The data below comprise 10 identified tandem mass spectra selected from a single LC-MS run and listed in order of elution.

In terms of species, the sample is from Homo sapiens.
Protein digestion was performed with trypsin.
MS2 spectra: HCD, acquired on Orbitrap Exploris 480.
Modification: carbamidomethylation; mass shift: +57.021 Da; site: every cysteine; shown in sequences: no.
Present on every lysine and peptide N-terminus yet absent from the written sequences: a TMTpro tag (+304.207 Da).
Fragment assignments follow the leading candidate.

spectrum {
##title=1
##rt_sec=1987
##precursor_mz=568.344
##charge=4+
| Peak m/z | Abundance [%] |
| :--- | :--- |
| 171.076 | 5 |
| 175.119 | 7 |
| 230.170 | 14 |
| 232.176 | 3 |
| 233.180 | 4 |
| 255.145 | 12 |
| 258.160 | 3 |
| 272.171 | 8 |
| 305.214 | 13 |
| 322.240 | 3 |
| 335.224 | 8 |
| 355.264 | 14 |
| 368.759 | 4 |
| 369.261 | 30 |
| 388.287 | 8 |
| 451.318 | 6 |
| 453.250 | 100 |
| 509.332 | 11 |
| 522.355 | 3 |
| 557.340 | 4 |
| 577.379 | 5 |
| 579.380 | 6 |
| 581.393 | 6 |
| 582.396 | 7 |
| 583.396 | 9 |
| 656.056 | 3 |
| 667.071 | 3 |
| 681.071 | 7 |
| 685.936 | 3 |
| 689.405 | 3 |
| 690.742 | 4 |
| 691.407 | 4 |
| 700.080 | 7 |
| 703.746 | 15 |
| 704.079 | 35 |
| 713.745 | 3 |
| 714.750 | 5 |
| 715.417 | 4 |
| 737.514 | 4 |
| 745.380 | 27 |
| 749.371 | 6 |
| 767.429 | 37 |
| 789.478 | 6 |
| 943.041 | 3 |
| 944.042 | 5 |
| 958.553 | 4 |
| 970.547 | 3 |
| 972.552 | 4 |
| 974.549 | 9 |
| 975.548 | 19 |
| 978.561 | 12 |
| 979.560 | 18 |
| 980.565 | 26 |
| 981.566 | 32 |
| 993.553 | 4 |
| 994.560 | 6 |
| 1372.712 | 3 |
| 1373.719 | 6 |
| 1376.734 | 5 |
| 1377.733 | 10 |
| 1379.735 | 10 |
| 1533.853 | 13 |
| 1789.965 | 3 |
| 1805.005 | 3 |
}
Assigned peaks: 175.119 [y1], 255.145 [y2-NH3], 272.171 [y2], 305.214 [intact tag], 369.261 [b1(2+)], 509.332 [b6(3+)], 667.071 [b11(3+)], 737.514 [b1], 745.380 [y7], 767.429 [y12(2+)], 789.478 [int PTSAK], 1533.853 [y12]
Potential peptides:
  KPTSAKPSSTTPR (prob. 90%)
Matched intensity: 26%

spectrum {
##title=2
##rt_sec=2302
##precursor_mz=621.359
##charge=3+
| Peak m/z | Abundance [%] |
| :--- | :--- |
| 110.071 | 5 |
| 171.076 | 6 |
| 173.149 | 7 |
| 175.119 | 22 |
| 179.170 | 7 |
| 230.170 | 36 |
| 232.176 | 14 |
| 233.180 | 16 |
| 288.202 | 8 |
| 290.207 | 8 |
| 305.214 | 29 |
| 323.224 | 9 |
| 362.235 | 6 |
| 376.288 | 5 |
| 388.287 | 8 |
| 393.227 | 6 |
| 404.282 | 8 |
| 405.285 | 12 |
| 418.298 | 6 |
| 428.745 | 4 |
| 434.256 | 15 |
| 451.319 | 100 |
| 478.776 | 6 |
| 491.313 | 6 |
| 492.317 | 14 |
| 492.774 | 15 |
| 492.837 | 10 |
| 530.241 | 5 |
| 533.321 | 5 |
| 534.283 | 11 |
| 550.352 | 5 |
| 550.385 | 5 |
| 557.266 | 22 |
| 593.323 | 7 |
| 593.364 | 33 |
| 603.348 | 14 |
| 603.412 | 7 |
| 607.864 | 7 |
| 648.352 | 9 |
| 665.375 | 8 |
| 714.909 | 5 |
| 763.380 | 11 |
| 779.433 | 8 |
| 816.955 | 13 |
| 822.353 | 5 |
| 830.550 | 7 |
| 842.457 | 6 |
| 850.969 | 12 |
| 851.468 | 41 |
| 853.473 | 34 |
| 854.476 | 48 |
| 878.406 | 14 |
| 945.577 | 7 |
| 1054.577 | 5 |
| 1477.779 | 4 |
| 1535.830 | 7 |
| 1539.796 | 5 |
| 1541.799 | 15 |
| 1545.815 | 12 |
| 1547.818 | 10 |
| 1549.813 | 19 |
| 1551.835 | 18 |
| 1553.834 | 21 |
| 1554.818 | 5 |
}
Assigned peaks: 305.214 [intact tag], 434.256 [b1], 451.319 [y1], 492.837 [y3(2+)], 533.321 [b2], 550.352 [y4(2+)], 607.864 [y5(2+)], 648.352 [b3], 665.375 [y6(2+)], 714.909 [y7(2+)], 763.380 [b4], 878.406 [b5]
Potential peptides:
  EVDDDTKK (prob. 99%)
Matched intensity: 26%

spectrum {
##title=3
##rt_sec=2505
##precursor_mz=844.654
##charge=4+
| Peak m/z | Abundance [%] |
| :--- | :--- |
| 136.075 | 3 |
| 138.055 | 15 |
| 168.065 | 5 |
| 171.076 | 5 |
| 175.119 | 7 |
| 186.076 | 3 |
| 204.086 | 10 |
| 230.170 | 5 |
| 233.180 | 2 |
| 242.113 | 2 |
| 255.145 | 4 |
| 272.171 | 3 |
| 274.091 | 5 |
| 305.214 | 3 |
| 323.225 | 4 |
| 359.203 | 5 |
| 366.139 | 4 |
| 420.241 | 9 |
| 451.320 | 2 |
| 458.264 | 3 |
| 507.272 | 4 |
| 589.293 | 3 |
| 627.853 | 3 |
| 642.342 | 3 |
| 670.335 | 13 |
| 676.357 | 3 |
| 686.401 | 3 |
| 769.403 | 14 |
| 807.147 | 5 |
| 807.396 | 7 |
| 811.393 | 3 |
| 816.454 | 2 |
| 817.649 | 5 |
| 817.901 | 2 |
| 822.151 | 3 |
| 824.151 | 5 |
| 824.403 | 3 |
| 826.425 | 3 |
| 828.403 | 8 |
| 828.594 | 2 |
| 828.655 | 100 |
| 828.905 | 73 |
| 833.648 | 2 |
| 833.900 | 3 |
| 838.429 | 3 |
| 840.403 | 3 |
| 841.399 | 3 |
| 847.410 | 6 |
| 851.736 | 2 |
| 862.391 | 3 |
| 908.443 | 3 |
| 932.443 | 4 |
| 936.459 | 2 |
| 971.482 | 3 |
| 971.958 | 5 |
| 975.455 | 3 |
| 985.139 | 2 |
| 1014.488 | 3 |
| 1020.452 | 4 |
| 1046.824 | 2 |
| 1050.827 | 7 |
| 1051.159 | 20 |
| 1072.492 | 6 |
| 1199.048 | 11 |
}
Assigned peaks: 136.075 [Y immonium], 175.119 [y1], 255.145 [y2-NH3], 272.171 [y2], 305.214 [intact tag], 359.203 [y3], 589.293 [y5], 828.655 [p-CH4SO(4+)], 828.905 [p-CH4SO(4+) isotope], 840.403 [p-NH3(4+)], 851.736 [y25(3+)], 862.391 [y8], 932.443 [y27(3+)], 971.958 [y19(2+)], 975.455 [y28(3+)], 1020.452 [y10], 1199.048 [y24(2+)]
Potential peptides:
  M[+15.9949]ELERPGGNEITRGGSTSYGTGSETESPR (prob. 90%)
Matched intensity: 50%

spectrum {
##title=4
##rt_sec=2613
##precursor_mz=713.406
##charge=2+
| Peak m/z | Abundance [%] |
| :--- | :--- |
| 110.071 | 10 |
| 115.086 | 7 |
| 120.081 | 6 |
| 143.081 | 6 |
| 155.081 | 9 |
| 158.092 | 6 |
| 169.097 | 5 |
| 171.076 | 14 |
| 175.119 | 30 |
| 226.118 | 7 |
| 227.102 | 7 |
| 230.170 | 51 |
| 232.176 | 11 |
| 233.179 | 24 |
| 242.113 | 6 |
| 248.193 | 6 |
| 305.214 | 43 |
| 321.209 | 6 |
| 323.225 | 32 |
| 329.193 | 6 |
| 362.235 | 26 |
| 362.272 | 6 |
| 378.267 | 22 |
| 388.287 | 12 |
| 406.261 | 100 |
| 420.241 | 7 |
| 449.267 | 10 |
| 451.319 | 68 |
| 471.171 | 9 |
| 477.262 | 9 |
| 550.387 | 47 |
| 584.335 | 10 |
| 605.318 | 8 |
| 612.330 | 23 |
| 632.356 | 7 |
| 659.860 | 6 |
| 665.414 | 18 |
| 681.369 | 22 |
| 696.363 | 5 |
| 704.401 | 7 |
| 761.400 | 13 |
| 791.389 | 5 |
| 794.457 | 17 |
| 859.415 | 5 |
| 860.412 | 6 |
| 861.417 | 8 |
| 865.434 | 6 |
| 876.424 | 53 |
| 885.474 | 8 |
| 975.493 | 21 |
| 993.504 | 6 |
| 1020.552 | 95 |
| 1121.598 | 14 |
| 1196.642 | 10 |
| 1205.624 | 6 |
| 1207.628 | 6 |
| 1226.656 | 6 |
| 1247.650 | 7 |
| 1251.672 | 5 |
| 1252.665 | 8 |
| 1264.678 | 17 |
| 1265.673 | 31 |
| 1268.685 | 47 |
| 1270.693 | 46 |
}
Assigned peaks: 227.102 [int PE], 305.214 [intact tag], 378.267 [a1], 406.261 [b1], 451.319 [y1], 471.171 [int PEED], 550.387 [y2], 632.356 [b3], 665.414 [y3], 704.401 [p-H2O(2+)], 761.400 [b4], 794.457 [y4], 876.424 [b5], 975.493 [b6], 1020.552 [y6]
Potential peptides:
  TPEEDVK (prob. 98%)
Matched intensity: 45%

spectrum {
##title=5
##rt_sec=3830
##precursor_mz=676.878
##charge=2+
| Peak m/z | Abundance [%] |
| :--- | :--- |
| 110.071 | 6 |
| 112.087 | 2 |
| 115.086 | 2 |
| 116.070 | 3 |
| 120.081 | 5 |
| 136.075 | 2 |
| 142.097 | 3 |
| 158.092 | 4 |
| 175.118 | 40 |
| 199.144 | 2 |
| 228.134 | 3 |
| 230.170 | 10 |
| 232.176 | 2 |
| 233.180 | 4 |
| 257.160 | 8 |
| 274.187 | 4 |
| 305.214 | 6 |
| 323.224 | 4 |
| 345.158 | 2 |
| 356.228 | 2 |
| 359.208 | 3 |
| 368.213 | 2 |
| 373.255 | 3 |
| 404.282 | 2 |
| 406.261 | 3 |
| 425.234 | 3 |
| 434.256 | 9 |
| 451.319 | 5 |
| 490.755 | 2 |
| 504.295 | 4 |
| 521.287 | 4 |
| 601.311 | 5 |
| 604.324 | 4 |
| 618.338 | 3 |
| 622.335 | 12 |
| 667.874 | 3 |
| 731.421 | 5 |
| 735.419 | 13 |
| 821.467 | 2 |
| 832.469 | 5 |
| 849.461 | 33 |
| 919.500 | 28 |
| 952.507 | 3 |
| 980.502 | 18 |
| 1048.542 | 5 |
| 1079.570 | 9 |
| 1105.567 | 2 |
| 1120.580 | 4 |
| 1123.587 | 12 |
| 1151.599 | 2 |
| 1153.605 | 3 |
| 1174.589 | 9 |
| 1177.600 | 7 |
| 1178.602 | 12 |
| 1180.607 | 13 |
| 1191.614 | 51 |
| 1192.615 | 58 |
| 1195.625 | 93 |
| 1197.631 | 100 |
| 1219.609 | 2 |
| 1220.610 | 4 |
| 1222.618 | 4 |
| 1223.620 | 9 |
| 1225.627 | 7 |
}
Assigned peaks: 112.087 [R-NH3 immonium], 158.092 [y1-NH3], 175.118 [y1], 257.160 [y2-NH3], 274.187 [y2], 305.214 [intact tag], 345.158 [int NMV], 356.228 [y3-NH3], 373.255 [y3], 406.261 [a1], 434.256 [b1], 504.295 [y4], 521.287 [b2], 601.311 [y5-NH3], 604.324 [b3-H2O], 618.338 [y5], 622.335 [b3], 667.874 [p-H2O(2+)], 731.421 [y6], 735.419 [b4], 821.467 [a5], 832.469 [y7], 849.461 [b5], 919.500 [y8], 952.507 [a6], 980.502 [b6], 1079.570 [b7]
Potential peptides:
  ESTLNMVVR (prob. 99%)
Matched intensity: 34%

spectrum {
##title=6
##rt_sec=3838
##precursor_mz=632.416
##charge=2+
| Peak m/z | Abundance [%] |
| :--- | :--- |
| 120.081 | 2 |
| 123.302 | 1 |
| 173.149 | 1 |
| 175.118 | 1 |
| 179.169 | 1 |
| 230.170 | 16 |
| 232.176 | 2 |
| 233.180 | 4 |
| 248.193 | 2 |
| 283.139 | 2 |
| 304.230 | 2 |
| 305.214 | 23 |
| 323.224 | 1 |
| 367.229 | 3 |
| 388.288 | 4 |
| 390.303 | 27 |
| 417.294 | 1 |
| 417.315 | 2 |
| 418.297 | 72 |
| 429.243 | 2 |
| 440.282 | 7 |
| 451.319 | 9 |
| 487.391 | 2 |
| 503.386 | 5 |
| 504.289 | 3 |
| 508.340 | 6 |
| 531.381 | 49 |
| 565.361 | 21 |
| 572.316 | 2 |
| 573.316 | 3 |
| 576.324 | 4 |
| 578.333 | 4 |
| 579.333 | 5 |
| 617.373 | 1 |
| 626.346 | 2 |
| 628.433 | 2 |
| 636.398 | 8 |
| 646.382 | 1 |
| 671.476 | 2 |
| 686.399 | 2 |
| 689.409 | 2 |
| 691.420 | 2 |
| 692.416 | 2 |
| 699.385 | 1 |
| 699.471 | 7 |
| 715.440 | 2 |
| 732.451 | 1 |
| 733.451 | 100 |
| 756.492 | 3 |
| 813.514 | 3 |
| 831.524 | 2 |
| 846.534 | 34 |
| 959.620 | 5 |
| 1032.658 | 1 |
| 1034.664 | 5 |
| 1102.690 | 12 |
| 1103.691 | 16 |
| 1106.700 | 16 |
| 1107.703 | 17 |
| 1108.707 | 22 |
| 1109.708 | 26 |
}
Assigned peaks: 283.139 [int PAGG], 305.214 [intact tag], 367.229 [y5(2+)], 390.303 [a1], 418.297 [b1], 451.319 [y1], 503.386 [a2], 508.340 [y2], 531.381 [b2], 565.361 [y3], 628.433 [b3], 636.398 [y4], 671.476 [a4], 699.471 [b4], 733.451 [y5], 756.492 [b5], 813.514 [b6], 846.534 [y6]
Potential peptides:
  ILPAGGK (prob. 99%)
Matched intensity: 64%

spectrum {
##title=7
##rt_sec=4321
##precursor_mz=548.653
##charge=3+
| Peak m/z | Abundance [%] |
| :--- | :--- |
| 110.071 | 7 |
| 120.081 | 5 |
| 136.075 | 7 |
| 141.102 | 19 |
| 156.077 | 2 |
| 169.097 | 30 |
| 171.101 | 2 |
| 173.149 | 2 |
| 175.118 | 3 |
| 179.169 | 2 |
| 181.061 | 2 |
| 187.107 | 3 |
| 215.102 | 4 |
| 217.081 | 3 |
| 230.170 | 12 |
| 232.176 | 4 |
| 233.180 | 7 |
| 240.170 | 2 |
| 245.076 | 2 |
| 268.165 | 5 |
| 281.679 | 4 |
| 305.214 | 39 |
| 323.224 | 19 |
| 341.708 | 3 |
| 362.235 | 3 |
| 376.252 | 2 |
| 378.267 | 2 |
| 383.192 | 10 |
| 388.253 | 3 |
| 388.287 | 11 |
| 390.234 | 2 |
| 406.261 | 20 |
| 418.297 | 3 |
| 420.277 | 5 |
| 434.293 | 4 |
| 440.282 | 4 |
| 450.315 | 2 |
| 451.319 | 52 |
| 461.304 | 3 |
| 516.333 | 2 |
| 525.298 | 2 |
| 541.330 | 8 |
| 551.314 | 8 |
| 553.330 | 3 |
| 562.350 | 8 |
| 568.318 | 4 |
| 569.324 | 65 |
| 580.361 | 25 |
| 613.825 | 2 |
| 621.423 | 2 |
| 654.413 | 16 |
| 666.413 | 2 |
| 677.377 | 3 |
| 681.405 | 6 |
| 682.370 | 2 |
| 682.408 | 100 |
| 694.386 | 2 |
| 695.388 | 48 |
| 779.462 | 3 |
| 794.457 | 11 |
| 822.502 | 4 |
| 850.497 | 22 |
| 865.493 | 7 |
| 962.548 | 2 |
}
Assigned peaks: 136.075 [Y immonium], 141.102 [int PA-CO], 169.097 [int PA], 187.107 [int VD-CO], 215.102 [int VD], 217.081 [int DE-CO], 245.076 [int DE], 268.165 [int PAV], 281.679 [y2-H2O(2+)], 305.214 [intact tag], 378.267 [a1], 383.192 [int PAVD], 406.261 [b1], 434.293 [y1-NH3], 451.319 [y1], 541.330 [a2], 551.314 [b2-H2O], 562.350 [y2-H2O], 569.324 [b2], 580.361 [y2], 654.413 [a3], 677.377 [y3-H2O], 682.408 [b3], 695.388 [y3], 779.462 [b4], 794.457 [y4], 822.502 [a5], 850.497 [b5], 865.493 [y5], 962.548 [y6]
Potential peptides:
  TYLPAVDEK (prob. 99%)
Matched intensity: 80%

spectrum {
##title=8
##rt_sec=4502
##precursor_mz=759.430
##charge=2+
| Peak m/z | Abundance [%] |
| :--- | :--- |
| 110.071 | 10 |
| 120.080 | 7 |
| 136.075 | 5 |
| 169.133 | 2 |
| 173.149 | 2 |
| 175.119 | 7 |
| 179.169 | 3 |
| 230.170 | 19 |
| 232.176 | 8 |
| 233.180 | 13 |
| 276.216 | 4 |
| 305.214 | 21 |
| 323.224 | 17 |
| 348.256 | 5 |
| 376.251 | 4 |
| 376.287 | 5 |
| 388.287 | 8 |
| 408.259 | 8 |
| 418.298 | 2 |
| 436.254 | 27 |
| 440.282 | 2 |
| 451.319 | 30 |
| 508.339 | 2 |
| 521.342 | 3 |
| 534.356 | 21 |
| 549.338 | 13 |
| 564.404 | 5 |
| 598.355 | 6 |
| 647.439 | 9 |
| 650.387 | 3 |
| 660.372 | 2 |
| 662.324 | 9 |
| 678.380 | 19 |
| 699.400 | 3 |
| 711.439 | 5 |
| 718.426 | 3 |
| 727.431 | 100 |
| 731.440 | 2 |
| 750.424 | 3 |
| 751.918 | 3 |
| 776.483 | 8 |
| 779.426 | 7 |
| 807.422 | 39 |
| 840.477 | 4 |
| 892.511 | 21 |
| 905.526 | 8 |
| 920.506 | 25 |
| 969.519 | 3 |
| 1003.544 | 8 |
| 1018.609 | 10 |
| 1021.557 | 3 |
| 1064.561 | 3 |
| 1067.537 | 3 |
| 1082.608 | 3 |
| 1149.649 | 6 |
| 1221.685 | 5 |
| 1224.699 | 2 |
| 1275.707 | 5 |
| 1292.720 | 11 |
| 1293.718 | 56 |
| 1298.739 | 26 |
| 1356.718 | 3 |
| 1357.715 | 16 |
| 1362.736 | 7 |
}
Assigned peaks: 305.214 [intact tag], 408.259 [a1], 436.254 [b1], 451.319 [y1], 521.342 [a2], 534.356 [y2-CH4SO], 549.338 [b2], 598.355 [y2], 647.439 [y3-CH4SO], 650.387 [a3], 660.372 [b3-H2O], 678.380 [b3], 711.439 [y3], 727.431 [p-CH4SO(2+)], 750.424 [p-H2O(2+)], 776.483 [y4-CH4SO], 779.426 [a4], 807.422 [b4], 840.477 [y4], 892.511 [a5], 905.526 [y5-CH4SO], 920.506 [b5], 969.519 [y5], 1003.544 [b6-CH4SO], 1018.609 [y6-CH4SO], 1067.537 [b6], 1082.608 [y6]
Potential peptides:
  MLEEIM[+15.9949]K (prob. 99%)
Matched intensity: 58%

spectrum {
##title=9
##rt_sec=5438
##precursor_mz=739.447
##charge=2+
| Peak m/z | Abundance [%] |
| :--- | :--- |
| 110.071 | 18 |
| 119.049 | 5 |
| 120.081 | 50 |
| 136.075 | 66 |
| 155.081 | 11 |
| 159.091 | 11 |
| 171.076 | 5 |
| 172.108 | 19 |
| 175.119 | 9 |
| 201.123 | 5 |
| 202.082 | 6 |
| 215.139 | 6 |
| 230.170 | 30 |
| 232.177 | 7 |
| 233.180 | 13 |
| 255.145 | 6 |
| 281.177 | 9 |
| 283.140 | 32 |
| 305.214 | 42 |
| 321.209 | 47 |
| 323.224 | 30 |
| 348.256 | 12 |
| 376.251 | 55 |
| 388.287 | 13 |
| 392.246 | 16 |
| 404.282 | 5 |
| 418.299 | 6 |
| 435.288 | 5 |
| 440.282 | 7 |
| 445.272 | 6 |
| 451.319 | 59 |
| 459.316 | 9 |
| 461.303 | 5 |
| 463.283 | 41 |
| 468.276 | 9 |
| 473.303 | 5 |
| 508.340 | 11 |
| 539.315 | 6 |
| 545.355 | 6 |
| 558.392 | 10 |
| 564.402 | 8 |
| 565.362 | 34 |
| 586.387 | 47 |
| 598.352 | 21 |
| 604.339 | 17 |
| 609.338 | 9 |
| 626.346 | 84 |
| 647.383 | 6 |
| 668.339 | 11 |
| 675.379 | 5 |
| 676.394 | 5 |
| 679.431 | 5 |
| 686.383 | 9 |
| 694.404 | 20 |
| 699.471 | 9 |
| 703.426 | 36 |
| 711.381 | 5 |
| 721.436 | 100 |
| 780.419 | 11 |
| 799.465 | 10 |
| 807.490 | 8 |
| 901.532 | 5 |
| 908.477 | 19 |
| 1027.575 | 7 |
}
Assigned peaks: 120.081 [F immonium], 136.075 [Y immonium], 305.214 [intact tag], 440.282 [a1], 451.319 [y1], 468.276 [b1], 539.315 [b2], 679.431 [y3], 686.383 [b3], 799.465 [b4], 1027.575 [b6]
Potential peptides:
  YAFLLDK (prob. 90%)
Matched intensity: 22%

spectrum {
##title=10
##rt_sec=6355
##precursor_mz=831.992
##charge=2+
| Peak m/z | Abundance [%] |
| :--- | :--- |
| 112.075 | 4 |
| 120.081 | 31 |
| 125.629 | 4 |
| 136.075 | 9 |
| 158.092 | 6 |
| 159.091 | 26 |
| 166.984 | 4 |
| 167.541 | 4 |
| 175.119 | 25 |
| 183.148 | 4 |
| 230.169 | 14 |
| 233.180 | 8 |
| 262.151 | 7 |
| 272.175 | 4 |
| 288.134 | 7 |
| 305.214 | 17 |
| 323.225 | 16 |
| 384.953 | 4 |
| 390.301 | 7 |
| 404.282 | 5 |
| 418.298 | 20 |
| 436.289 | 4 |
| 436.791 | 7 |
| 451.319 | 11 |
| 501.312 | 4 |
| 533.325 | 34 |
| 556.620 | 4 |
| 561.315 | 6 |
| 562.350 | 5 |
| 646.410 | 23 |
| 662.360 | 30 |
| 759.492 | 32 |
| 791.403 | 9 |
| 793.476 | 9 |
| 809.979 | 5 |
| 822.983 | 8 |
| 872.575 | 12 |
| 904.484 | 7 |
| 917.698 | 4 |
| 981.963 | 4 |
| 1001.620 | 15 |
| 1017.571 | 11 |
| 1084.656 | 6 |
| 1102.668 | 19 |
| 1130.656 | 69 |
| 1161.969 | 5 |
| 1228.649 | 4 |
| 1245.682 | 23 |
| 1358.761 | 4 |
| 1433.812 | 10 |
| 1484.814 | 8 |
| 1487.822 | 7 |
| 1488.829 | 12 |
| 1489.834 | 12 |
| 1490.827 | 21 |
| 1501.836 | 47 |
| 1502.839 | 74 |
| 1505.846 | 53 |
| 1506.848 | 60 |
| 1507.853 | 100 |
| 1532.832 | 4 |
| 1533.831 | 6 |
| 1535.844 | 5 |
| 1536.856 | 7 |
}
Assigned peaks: 158.092 [y1-NH3], 159.091 [W immonium], 175.119 [y1], 262.151 [y2], 305.214 [intact tag], 390.301 [a1], 418.298 [b1], 533.325 [b2], 561.315 [y4], 646.410 [b3], 662.360 [y5], 759.492 [b4], 791.403 [y6], 822.983 [p-H2O(2+)], 872.575 [b5], 904.484 [y7], 1001.620 [b6], 1017.571 [y8], 1084.656 [b7-H2O], 1102.668 [b7], 1130.656 [y9], 1228.649 [y10-NH3], 1245.682 [y10]
Potential peptides:
  LDLLLETWISR (prob. 99%)
Matched intensity: 41%